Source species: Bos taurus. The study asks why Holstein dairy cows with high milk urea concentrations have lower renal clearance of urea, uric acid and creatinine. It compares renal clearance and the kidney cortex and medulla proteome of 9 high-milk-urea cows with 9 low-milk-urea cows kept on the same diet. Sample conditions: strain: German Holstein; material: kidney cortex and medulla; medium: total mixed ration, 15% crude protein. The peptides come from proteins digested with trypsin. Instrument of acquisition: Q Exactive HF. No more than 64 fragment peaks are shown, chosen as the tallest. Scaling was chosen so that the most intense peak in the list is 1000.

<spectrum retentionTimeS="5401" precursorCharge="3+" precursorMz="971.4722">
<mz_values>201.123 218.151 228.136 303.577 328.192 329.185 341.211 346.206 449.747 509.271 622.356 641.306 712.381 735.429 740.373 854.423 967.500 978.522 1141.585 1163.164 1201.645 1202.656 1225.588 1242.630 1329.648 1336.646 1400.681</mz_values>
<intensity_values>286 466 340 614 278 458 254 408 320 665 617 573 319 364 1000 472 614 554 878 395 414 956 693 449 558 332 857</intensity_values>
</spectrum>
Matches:
#1 NPNAMLVNLEEC(+71.04)LASTYQDILYQAK [almost certain]
Molecular formula: C127H202N32O42S2 | Calculated mass: 2911.4096 Da | Precursor error: -5.1 ppm | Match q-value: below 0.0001 | Protein: Ras GTPase-activating-like protein IQGAP1 (IQGAP1, A0A3Q1MIB0) | Protein positions: 242-266
Peak annotations:
- y2-NH3, 201.123
- y2, 218.151
- y3-NH3, 329.185
- y3, 346.206
- y4, 509.271
- y5, 622.356
- b6, 641.306
- a7, 712.381
- y6, 735.429
- b7, 740.373
- b8, 854.423
- b9, 967.500
- y8, 978.522
- y9, 1141.585
- b11, 1225.588
- y10, 1242.630
- y11, 1329.648
- y12, 1400.681